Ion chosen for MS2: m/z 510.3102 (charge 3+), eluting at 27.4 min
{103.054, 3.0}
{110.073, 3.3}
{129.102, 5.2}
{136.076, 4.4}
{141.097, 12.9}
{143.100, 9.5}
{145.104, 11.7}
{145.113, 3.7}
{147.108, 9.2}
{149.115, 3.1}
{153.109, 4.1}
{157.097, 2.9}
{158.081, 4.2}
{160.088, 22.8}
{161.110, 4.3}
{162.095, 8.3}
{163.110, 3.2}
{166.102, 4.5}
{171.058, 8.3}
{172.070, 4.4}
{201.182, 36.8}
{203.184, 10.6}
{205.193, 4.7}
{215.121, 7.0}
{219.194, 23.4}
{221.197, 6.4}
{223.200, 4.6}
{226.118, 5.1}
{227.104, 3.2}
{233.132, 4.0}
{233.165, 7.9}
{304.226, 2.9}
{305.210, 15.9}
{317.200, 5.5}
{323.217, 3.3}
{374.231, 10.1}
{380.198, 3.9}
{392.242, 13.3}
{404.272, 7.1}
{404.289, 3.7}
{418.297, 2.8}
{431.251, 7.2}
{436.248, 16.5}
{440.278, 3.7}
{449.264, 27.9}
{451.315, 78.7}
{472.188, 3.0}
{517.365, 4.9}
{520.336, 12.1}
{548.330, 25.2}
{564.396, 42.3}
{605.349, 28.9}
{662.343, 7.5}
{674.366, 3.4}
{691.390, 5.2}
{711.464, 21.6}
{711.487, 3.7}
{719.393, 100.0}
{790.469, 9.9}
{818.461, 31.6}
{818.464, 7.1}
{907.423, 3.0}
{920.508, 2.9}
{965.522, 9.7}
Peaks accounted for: y1 at 451.32; y2 at 564.40; y3 at 711.46; b1 at 392.24; b2 at 449.26; b3 at 548.33; b4 at 605.35; b5 at 719.39; b6 at 818.46; b7 at 965.52; b2-H2O at 431.25; a3 at 520.34; a6 at 790.47; int. GV-CO at 129.10; int. GV at 157.10; int. GN at 172.07; tag ion at 305.21
Proposed peptides:
  [iTRAQ8plex]-SGVGNVFIK[iTRAQ8plex]: high, 99%
Share of listed intensity explained: 53%
Backbone bonds with an ion: 8 of 8
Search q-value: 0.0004
Stretches of unproven order: none

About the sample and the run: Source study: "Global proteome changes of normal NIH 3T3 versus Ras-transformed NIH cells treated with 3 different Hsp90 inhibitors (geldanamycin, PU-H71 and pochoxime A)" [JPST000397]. Species sampled: Mus musculus. Enzymatic digestion was performed using trypsin. Mass spectrometer used: TripleTOF 5600.